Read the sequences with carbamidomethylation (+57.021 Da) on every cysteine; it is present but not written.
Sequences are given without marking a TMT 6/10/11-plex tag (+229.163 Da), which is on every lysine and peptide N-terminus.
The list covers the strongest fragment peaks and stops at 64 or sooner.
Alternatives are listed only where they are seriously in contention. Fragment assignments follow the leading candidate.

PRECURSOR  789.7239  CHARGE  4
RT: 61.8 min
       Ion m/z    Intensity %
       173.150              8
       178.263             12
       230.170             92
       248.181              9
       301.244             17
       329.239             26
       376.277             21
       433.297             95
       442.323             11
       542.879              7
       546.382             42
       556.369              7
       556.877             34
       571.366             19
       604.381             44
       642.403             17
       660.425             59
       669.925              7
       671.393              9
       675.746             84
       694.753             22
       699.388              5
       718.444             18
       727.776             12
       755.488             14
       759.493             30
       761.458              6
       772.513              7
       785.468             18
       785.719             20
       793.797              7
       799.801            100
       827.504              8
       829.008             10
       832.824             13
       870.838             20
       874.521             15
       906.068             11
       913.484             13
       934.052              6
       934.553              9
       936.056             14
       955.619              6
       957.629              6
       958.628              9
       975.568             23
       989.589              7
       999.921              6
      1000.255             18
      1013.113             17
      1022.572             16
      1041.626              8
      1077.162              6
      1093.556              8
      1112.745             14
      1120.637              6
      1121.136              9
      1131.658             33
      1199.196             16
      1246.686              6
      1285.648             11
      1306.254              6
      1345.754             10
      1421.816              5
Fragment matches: 376.277 y1 +K, 433.297 y2 +G, 546.382 y3 +L, 660.425 y4 +N, 759.493 y5 +V, 874.521 y6 +D, 975.568 y7 +T, 1131.658 y9 +GV, 1246.686 y10 +D, 1345.754 y11 +V, 1022.572 y15^2, 329.239 b1 +V, 442.323 b2 +L, 571.366 b3 +E, 642.403 b4 +A, 755.488 b5 +L, 1112.745 b6 +K, 556.877 b6^2, 669.925 b8^2 +PE, 906.068 b10^2 +KD, 604.381 b10^3, 1013.113 b12^2 +VD, 675.746 b12^3, 1041.626 b13^2 +G, 694.753 b13^3, 727.776 b14^3 +V, 761.458 b15^3 +T, 1199.196 b16^2 +D, 799.801 b16^3, 832.824 b17^3 +V, 870.838 b18^3 +N, 301.244 a1, 785.468 prec-NH3^4, 699.388 PEKD internal, 913.484 PEKDVD internal, 230.170 intact tag, 785.719 prec-NH3^4 13C
Likeliest peptide: VLEALKPEKDVDGVTDVNLGK, 0.99
Elemental formula: C130[13C]16H247N29[15N]4O42; Precursor error: +1.3 ppm; From protein: Monofunctional C1-tetrahydrofolate synthase, mitochondrial (Mthfd1l, G3GU10); Position in protein: 166-186; Protein's organism: Cricetulus griseus; Measured neutral mass: 3154.866 Da

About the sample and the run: Sample from Cricetulus griseus. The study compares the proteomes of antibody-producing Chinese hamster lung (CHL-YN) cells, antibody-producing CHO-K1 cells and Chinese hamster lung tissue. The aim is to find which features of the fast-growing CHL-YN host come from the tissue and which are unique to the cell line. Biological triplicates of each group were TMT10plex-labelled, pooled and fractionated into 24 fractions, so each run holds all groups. Recorded for this sample: tmt channels: CHO-K1-IgG cells, CHL-YN-IgG cells, lung tissue (triplicates); fraction: 12. The proteins underwent trypsin digestion. MS instrument: Orbitrap Fusion Lumos | fragmentation: HCD.